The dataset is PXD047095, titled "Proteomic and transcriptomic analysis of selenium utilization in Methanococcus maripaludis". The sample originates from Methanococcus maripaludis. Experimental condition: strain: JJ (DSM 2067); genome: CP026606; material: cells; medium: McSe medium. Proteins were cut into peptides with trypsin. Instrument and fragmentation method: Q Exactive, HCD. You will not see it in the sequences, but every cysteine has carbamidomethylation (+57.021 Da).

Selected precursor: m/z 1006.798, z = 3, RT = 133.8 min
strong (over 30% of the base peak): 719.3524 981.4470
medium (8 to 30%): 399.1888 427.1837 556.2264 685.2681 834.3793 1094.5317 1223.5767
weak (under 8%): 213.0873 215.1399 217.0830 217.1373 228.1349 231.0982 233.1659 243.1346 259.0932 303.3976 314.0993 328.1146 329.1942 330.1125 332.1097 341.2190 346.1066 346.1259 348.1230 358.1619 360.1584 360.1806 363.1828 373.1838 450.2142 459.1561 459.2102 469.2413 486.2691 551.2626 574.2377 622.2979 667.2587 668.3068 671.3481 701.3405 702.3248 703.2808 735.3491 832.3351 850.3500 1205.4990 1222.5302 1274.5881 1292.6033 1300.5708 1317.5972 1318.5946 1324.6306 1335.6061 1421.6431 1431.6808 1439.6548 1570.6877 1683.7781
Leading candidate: ESDLEEFSK[Carbamyl]NILMDTELFDPATSGMR, 90%
Modifications: carbamylation on K9
Share of listed intensity explained: 89%
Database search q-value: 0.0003
Order taken from the database: E1-S2, L4-E5, S8-N10, G24-R26
Ions assigned: y3 (363.1828), y4 (450.2142), y5 (551.2626), y6 (622.2979), y7 (719.3524), y7++ (360.1806), y8 (834.3793), y9 (981.4470), y10 (1094.5317), y11 (1223.5767), y12 (1324.6306), y13 (1439.6548), y14 (1570.6877), y15 (1683.7781), b2 (217.0830), b3 (332.1097), b5 (574.2377), b6 (703.2808), b7 (850.3500), b10 (1222.5302), b11 (1335.6061), b11++ (668.3068), y7-H2O (701.3405), y7-NH3 (702.3248), y13-H2O (1421.6431), b3-H2O (314.0993), b4-H2O (427.1837), b5-H2O (556.2264), b6-H2O (685.2681), b7-H2O (832.3351), b10-NH3 (1205.4990), b11-H2O (1317.5972), b11-NH3 (1318.5946), b12-NH3 (1431.6808), int DP (213.0873), int LE-CO (215.1399), int NI (228.1349), int TE (231.0982), int LE (243.1346), int EE (259.0932), int DTE-H2O (328.1146), int MDT-H2O (330.1125), int NIL (341.2190), int DTE (346.1259), int MDT (348.1230), int DLE (358.1619), int LMD (360.1584), int SK[Carbamyl]N (373.1838), int DTEL (459.2102), int SK[Carbamyl]NI (486.2691)